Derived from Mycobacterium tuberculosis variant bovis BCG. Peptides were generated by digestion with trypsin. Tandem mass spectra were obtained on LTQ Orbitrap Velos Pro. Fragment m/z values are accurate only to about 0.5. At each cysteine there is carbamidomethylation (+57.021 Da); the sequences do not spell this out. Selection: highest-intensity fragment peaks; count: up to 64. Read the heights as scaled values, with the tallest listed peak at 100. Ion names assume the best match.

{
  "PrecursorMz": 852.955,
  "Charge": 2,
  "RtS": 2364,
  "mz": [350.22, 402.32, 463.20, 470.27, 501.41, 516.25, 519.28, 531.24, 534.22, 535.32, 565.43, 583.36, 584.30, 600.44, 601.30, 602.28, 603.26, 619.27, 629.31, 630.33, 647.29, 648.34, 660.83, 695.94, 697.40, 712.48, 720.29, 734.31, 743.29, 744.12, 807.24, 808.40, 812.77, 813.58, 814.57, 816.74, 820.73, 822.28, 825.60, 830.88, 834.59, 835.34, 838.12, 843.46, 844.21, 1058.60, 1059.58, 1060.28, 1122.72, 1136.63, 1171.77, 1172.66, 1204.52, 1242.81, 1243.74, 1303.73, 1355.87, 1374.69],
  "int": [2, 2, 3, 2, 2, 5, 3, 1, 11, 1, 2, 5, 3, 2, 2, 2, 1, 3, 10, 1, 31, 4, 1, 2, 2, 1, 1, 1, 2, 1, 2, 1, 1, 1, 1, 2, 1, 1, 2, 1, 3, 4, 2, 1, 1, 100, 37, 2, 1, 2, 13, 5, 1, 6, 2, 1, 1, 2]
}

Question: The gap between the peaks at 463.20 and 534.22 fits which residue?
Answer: For a gap of 71.02, the match is alanine (A), with residue mass 71.04.

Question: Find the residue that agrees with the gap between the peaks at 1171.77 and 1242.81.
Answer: The distance between the peaks is 71.04, which fits the residue mass of alanine (A), 71.04.

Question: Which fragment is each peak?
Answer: y10 1058.60, y10 M+1 1059.58, b6 647.29, y11 1171.77, b5 534.22, b6-18 629.31, y12 1242.81, b5-18 516.25, y11 M+1 1172.66, y6-17 583.36, b6 M+1 648.34, a6 619.27, b4 463.20, y12 M+1 1243.74, y6 600.44, b6-18 M+1 630.33, b5 M+1 535.32

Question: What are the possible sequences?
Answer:
1. M(ox)SDLAIPFDVVVAGVR - 0.99

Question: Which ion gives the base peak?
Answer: You are looking at y10 at m/z 1058.60, which corresponds to the last 10 residues (PFDVVVAGVR), charge 1+.

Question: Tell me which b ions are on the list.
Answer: b4, b5 and b6.

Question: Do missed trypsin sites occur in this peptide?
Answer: None were missed.

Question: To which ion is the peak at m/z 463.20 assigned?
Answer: Peak m/z 463.20 -> b4: the first 4 residues (MSDL), charge 1+.